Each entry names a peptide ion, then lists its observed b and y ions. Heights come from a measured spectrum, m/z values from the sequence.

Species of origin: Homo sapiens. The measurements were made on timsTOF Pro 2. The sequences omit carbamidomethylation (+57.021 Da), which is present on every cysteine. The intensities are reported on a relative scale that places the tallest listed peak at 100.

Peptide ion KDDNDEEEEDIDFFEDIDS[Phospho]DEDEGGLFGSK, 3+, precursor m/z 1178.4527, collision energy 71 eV
234.1448 47% "y(2)"
244.1292 75% "b(2)"
291.1663 32% "y(3)"
438.2347 85% "y(4)"
455.2193 64% "y(9)^2"
473.1991 29% "b(4)"
551.3188 77% "y(5)"
577.2540 25% "y(11)^2"
588.2260 95% "b(5)"
608.3402 50% "y(6)"
610.2153 67% "b(10)^2"
665.3617 96% "y(7)"
717.2686 100% "b(6)"
718.2667 78% "y(13)^2"
724.2708 63% "b(12)^2"
774.8087 59% "y(14)^2"
794.4043 27% "y(8)"
797.8050 43% "b(13)^2"
832.3222 42% "y(15)^2"
846.3112 52% "b(7)"
871.3392 58% "b(14)^2"
909.4312 46% "y(9)"
935.8605 24% "b(15)^2"
970.3777 39% "y(17)^2"
975.3538 78% "b(8)"
993.3740 50% "b(16)^2"
1038.4739 23% "y(10)"
1043.9119 45% "y(18)^2"
1049.9160 63% "b(17)^2"
1101.4254 59% "y(19)^2"
1104.3964 57% "b(9)"
1107.4294 52% "b(18)^2"
1153.5007 10% "y(11)"
1219.4233 65% "b(10)"
1312.9634 45% "b(21)^2"
1320.4991 57% "y(12)"
1332.5073 48% "b(11)"
1409.0448 23% "y(24)^2"
1435.5261 52% "y(13)"
1447.5343 23% "b(12)"
1473.5660 8% "y(25)^2"
1492.0197 47% "b(25)^2"
1548.6101 33% "y(14)"
1594.6028 41% "b(13)"
1663.6371 34% "y(15)"
1741.6711 13% "b(14)"
1792.6797 42% "y(16)"
1870.7137 20% "b(15)"
1939.7480 10% "y(17)"

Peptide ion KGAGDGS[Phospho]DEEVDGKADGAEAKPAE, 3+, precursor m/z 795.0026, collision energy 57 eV
186.1237 34% "b(2)"
219.0975 24% "y(2)"
314.1823 33% "b(4)"
316.1503 100% "y(3)"
429.2092 27% "b(5)"
444.2453 16% "y(4)"
513.6743 31% "b(10)^2"
515.2824 29% "y(5)"
572.2856 49% "y(12)^2"
629.7991 33% "y(13)^2"
644.3250 26% "y(6)"
653.2291 29% "b(7)"
679.3333 32% "y(14)^2"
713.2801 28% "b(14)^2"
715.3621 17% "y(7)"
748.7986 24% "b(15)^2"
768.2560 23% "b(8)"
772.3835 35% "y(8)"
806.3121 34% "b(16)^2"
808.3759 53% "y(16)^2"
865.8894 44% "y(17)^2"
870.3414 34% "b(18)^2"
887.4105 10% "y(9)"
897.2986 23% "b(9)"
934.8627 36% "b(19)^2"
949.3886 28% "y(18)^2"
958.4476 42% "y(10)"
970.3813 20% "b(20)^2"
1026.3412 21% "b(10)"
1034.4287 35% "b(21)^2"
1035.4128 4% "y(20)^2"
1086.5426 11% "y(11)"
1099.4420 22% "y(22)^2"
1125.4095 22% "b(11)"
1143.5641 35% "y(12)"
1240.4365 39% "b(12)"
1258.5909 17% "y(13)"
1357.6594 10% "y(14)"

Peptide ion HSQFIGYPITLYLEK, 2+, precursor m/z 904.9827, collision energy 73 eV
225.0982 69% "b(2)"
276.1554 60% "y(2)"
353.1568 55% "b(3)"
389.2395 21% "y(3)"
500.2252 95% "b(4)"
552.3028 56% "y(4)"
613.3093 100% "b(5)"
665.3868 22% "y(5)"
670.3307 47% "b(6)"
766.4345 9% "y(6)"
833.3940 88% "b(7)"
879.5186 9% "y(7)"
930.4468 15% "b(8)"
976.5714 58% "y(8)"
1043.5309 19% "b(9)"
1139.6346 19% "y(9)"
1144.5786 5% "b(10)"
1196.6561 70% "y(10)"
1257.6626 28% "b(11)"
1309.7402 26% "y(11)"
1420.7260 7% "b(12)"
1456.8086 13% "y(12)"
1533.8101 8% "b(13)"
1584.8672 25% "y(13)"
1662.8527 10% "b(14)"
1671.8993 4% "y(14)"

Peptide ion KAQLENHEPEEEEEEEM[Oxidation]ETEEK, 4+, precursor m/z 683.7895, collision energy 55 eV
276.1554 56% "y(2)"
405.1980 77% "y(3)"
441.2820 71% "b(4)"
475.7382 100% "b(8)^2"
506.2457 83% "y(4)"
588.7858 95% "b(10)^2"
635.2883 56% "y(5)"
653.3071 70% "b(11)^2"
684.3675 55% "b(6)"
717.8284 56% "b(12)^2"
782.3237 95% "y(6)"
782.3497 84% "b(13)^2"
950.4690 54% "b(8)"

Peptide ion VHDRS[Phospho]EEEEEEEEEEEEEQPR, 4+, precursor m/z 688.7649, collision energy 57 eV
237.1346 63% "b(2)"
272.1717 95% "y(2)"
352.1616 70% "b(3)"
394.1827 80% "y(6)^2"
400.2303 59% "y(3)"
467.1767 90% "b(7)^2"
508.2627 63% "b(4)"
529.2729 57% "y(4)"
531.6981 100% "b(8)^2"
596.2194 89% "b(9)^2"
658.3155 84% "y(5)"
660.7406 60% "b(10)^2"
725.2619 83% "b(11)^2"
787.3581 61% "y(6)"
789.7832 93% "b(12)^2"
916.4007 68% "y(7)"
918.8258 37% "b(14)^2"
933.3462 44% "b(7)"
1045.4432 49% "y(8)"
1062.3888 31% "b(8)"
1174.4858 34% "y(9)"
1191.4314 24% "b(9)"
1320.4740 34% "b(10)"
1449.5166 25% "b(11)"
1578.5592 52% "b(12)"

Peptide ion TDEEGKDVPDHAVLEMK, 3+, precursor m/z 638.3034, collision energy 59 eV
217.0819 84% "b(2)"
278.1533 57% "y(2)"
346.1245 39% "b(3)"
388.1589 11% "b(7)^2"
407.1959 25% "y(3)"
437.6931 35% "b(8)^2"
475.1671 40% "b(4)"
486.2195 60% "b(9)^2"
520.2657 60% "y(9)^2"
520.2800 17% "y(4)"
532.1885 62% "b(5)"
569.7999 65% "y(10)^2"
612.2624 61% "b(11)^2"
619.3484 28% "y(5)"
627.3134 26% "y(11)^2"
647.7809 100% "b(12)^2"
660.2835 25% "b(6)"
690.3855 35% "y(6)"
691.3608 15% "y(12)^2"
719.8716 20% "y(13)^2"
775.3104 26% "b(7)"
784.3929 46% "y(14)^2"
827.4444 46% "y(7)"
848.9142 37% "y(15)^2"
874.3788 31% "b(8)"
906.4276 11% "y(16)^2"
942.4713 5% "y(8)"
1039.5240 62% "y(9)"
1086.4586 64% "b(10)"
1138.5925 12% "y(10)"
1223.5175 13% "b(11)"
1253.6195 10% "y(11)"
1294.5546 22% "b(12)"
1438.7358 5% "y(13)"

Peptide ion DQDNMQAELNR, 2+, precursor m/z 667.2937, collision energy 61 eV
175.1190 11% "y(1)"
244.0928 37% "b(2)"
289.1619 40% "y(2)"
359.1198 11% "b(3)"
402.2459 59% "y(3)"
473.1627 28% "b(4)"
531.2885 47% "y(4)"
602.3256 100% "y(5)"
604.2031 22% "b(5)"
730.3842 76% "y(6)"
732.2617 10% "b(6)"
861.4247 21% "y(7)"
975.4677 40% "y(8)"
1090.4946 19% "y(9)"

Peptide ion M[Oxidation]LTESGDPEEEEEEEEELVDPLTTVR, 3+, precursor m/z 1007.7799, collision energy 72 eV
261.1267 8% "b(2)"
274.1874 11% "y(2)"
295.1870 4% "y(5)^2"
362.1744 22% "b(3)"
375.2350 10% "y(3)"
476.2827 9% "y(4)"
491.2170 10% "b(4)"
571.8244 6% "y(10)^2"
578.2490 8% "b(5)"
589.3668 9% "y(5)"
635.2705 11% "b(6)"
686.4196 100% "y(6)"
750.2974 25% "b(7)"
765.3883 3% "y(13)^2"
801.4465 40% "y(7)"
847.3502 7% "b(8)"
900.5149 36% "y(8)"
976.3928 6% "b(9)"
1013.5990 18% "y(9)"
1105.4354 5% "b(10)"
1136.5211 14% "y(19)^2"
1142.6416 7% "y(10)"
1234.4780 12% "b(11)"
1271.6842 7% "y(11)"
1363.5206 3% "b(12)"
1400.7268 11% "y(12)"
1492.5632 3% "b(13)"
1529.7693 4% "y(13)"
1621.6057 7% "b(14)"
1750.6483 3% "b(15)"
1879.6909 1% "b(16)"
1916.8971 1% "y(16)"

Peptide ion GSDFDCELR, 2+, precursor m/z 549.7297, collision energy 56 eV
417.2456 43% "y(3)"
577.2762 41% "y(4)"
692.3032 43% "y(5)"
839.3716 100% "y(6)"
954.3986 65% "y(7)"

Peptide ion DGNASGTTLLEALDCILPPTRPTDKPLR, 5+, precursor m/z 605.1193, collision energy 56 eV
175.1190 10% "y(1)"
193.1315 9% "y(3)^2"
257.1790 18% "y(4)^2"
287.0986 12% "b(3)"
358.1357 42% "b(4)"
365.2163 14% "y(6)^2"
385.2558 14% "y(3)"
445.1678 9% "b(5)"
491.7932 17% "y(8)^2"
513.3508 100% "y(4)"
590.8435 20% "y(10)^2"
628.3777 2% "y(5)"
639.3699 21% "y(11)^2"
695.9119 16% "y(12)^2"
729.4254 10% "y(6)"
752.4539 20% "y(13)^2"
817.3687 4% "b(9)"
826.4781 5% "y(7)"
832.4692 22% "y(14)^2"
889.9827 15% "y(15)^2"
930.4527 5% "b(10)"
1059.4952 9% "b(11)"
1083.6270 9% "y(9)"
1180.6797 5% "y(10)"
1260.6964 20% "y(22)^2"
1277.7324 9% "y(11)"

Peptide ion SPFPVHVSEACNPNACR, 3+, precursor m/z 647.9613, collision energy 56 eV
175.1190 11% "y(1)"
185.0921 18% "b(2)"
309.1448 17% "y(5)^2"
332.1605 26% "b(3)"
333.1739 12% "b(6)^2"
335.1496 11% "y(2)"
406.1867 25% "y(3)"
426.2242 11% "b(8)^2"
429.2133 14% "b(4)"
490.7455 12% "b(9)^2"
520.2296 29% "y(4)"
526.2640 14% "b(10)^2"
528.2817 10% "b(5)"
617.2824 100% "y(5)"
663.3008 6% "b(12)^2"
665.3406 38% "b(6)"
707.8011 17% "y(12)^2"
731.3253 51% "y(6)"
764.4090 11% "b(7)"
805.8618 13% "y(14)^2"
851.4410 10% "b(8)"
879.3959 13% "y(15)^2"
884.3825 4% "b(16)^2"
891.3560 28% "y(7)"
962.3931 13% "y(8)"
980.4836 13% "b(9)"
1051.5208 14% "b(10)"
1091.4357 11% "y(9)"
1178.4678 17% "y(10)"
1211.5514 17% "b(11)"
1277.5361 8% "y(11)"
1325.5942 10% "b(12)"
1414.5951 11% "y(12)"
1513.6635 4% "y(13)"

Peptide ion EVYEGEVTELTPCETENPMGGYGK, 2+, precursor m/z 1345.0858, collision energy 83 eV
204.1343 20% "y(2)"
229.1183 28% "b(2)"
367.1976 36% "y(3)"
392.1816 25% "b(3)"
424.2191 18% "y(4)"
481.2405 39% "y(5)"
521.2242 45% "b(4)"
578.2457 26% "b(5)"
612.2810 27% "y(6)"
707.2883 46% "b(6)"
709.3338 100% "y(7)"
806.3567 56% "b(7)"
823.3767 41% "y(8)"
907.4044 24% "b(8)"
952.4193 25% "y(9)"
1036.4469 17% "b(9)"
1053.4669 22% "y(10)"
1149.5310 24% "b(10)"
1182.5095 15% "y(11)"
1250.5787 29% "b(11)"
1342.5402 27% "y(12)"
1347.6315 30% "b(12)"
1439.5930 27% "y(13)"
1507.6621 18% "b(13)"
1540.6406 17% "y(14)"
1636.7047 4% "b(14)"
1653.7247 24% "y(15)"
1782.7673 12% "y(16)"
1866.7949 16% "b(16)"
1883.8149 12% "y(17)"
1980.8379 4% "b(17)"
1982.8834 11% "y(18)"

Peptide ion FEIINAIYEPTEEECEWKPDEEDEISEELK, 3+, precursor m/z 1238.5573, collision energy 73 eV
260.1969 42% "y(2)"
277.1183 100% "b(2)"
389.2395 31% "y(3)"
390.2024 92% "b(3)"
503.2864 48% "b(4)"
518.2820 21% "y(4)"
546.2588 16% "y(9)^2"
605.3141 63% "y(5)"
617.3293 8% "b(5)"
668.2935 21% "y(11)^2"
688.3665 76% "b(6)"
716.8199 45% "y(12)^2"
718.3981 22% "y(6)"
780.8674 33% "y(13)^2"
801.4505 75% "b(7)"
847.4407 27% "y(7)"
873.9070 23% "y(14)^2"
938.4283 30% "y(15)^2"
962.4677 27% "y(8)"
964.5139 13% "b(8)"
1018.4437 22% "y(16)^2"
1091.5103 9% "y(9)"
1093.5564 15% "b(9)"
1212.0076 47% "y(19)^2"
1220.5529 17% "y(10)"
1262.5314 52% "y(20)^2"
1311.0577 38% "y(21)^2"
1312.0809 30% "b(21)^2"
1335.5798 14% "y(11)"
1375.5791 28% "y(22)^2"
1376.6022 20% "b(22)^2"
1432.6326 35% "y(12)"
1457.1107 28% "y(23)^2"
1513.6528 38% "y(24)^2"
1549.1714 21% "y(25)^2"
1555.1790 12% "b(25)^2"
1560.7275 23% "y(13)"
1598.6949 25% "b(26)^2"
1606.1927 10% "y(26)^2"
1662.7349 18% "y(27)^2"
1663.2163 8% "b(27)^2"
1719.2769 22% "y(28)^2"
1746.8069 10% "y(14)"

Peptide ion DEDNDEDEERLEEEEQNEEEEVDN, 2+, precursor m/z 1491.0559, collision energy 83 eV
248.0877 59% "y(2)"
347.1561 25% "y(3)"
474.1467 54% "b(4)"
605.2413 48% "y(5)"
718.2162 47% "b(6)"
1247.4294 16% "b(10)"
1489.5562 25% "b(12)"
1492.5558 100% "y(12)"
1618.5988 50% "b(13)"
1747.6414 17% "b(14)"
1876.6838 15% "b(15)"
1890.7836 39% "y(15)"